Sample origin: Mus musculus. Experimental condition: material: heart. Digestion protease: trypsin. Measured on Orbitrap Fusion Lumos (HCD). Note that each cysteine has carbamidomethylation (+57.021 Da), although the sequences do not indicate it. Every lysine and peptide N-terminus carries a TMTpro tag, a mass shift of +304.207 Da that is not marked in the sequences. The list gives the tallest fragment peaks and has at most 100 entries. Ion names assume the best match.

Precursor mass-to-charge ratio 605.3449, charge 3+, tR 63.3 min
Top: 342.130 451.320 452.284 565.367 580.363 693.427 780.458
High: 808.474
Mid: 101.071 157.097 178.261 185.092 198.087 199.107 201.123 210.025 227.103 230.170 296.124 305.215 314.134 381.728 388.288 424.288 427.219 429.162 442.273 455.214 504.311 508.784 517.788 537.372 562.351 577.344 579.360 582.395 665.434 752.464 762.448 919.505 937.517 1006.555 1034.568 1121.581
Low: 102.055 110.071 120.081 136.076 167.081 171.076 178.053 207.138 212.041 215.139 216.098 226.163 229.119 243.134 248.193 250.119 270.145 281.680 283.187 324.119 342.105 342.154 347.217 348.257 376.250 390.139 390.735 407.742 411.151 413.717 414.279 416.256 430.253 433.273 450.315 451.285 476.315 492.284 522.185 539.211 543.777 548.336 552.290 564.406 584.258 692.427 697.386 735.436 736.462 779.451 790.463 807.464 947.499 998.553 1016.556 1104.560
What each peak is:
- 451.320: y1 +K
- 226.163: y1^2+
- 580.363: y2 +E
- 808.474: y4 +DL
- 937.517: y5 +E
- 1034.568: y6 +P
- 517.788: y6^2+
- 452.284: b1 +F
- 565.367: b2 +I
- 693.427: b3 +Q
- 780.458: b4 +S
- 1006.555: b6 +PE
- 1121.581: b7 +D
- 562.351: y2-H2O
- 281.680: y2-H2O^2+
- 790.463: y4-H2O
- 919.505: y5-H2O
- 1016.556: y6-H2O
- 508.784: y6-H2O^2+
- 762.448: b4-H2O
- 1104.560: b7-NH3
- 424.288: a1
- 537.372: a2
- 665.434: a3
- 752.464: a4
- 157.097: internal SP-CO
- 167.081: internal SP-H2O
- 185.092: internal SP
- 198.087: internal QS-H2O
- 199.107: internal PE-CO
- 201.123: internal DL-CO
- 215.139: internal LE-CO
- 216.098: internal QS
- 227.103: internal PE
- 229.119: internal DL
- 243.134: internal LE
- 296.124: internal SPE-H2O
- 314.134: internal SPE
- 324.119: internal PED-H2O
- 342.130: internal PED
- 429.162: internal SPED
- 455.214: internal PEDL
- 584.258: internal PEDLE
- 101.071: immonium Q
- 102.055: immonium E
- 120.081: immonium F
- 305.215: whole tag
Likeliest peptide: FIQSPEDLEK (confidence 99%)
Modifications: only the fixed ones | Calculated mass: 1813.0119 Da | Intensity explained: 80% | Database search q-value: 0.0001 | Measured neutral mass: 1813.013 Da